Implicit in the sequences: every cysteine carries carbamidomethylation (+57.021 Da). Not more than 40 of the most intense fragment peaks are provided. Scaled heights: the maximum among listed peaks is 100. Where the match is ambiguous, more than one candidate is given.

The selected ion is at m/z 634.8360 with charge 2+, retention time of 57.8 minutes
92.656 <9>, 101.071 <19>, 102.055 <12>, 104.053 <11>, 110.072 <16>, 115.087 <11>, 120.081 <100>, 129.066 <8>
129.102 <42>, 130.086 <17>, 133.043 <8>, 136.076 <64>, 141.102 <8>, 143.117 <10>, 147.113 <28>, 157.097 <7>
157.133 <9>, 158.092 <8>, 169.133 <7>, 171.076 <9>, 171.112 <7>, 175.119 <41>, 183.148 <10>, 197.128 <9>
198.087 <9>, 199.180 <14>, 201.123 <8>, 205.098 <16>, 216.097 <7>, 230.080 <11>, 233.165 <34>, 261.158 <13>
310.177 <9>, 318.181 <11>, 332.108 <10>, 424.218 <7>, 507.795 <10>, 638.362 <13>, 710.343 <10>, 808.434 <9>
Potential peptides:
* IFGAGLASGANYK: 99%
Chemical formula: C58H89N15O17; Calculated monoisotopic mass: 1267.6561 Da; Matched intensity: 63%; Bonds covered: 6 of 12; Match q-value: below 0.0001
Fragment matches: 101.071 [int(GA-CO)]; 120.081 [F immonium]; 129.066 [int(GA)]; 129.102 [y1-H2O]; 130.086 [y1-NH3]; 136.076 [Y immonium]; 143.117 [int(GL-CO)]; 147.113 [y1]; 171.112 [int(GL)]; 198.087 [int(ASG-H2O)]; 205.098 [int(FG)]; 216.097 [int(ASG)]; 233.165 [a2]; 261.158 [b2]; 310.177 [y2]; 318.181 [b3]; 424.218 [y3]; 710.343 [y7]

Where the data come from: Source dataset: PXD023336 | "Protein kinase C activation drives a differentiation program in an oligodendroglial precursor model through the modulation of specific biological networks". The sample originates from Homo sapiens. Protein digestion was performed with trypsin. Note that the data were acquired on Q Exactive with HCD fragmentation.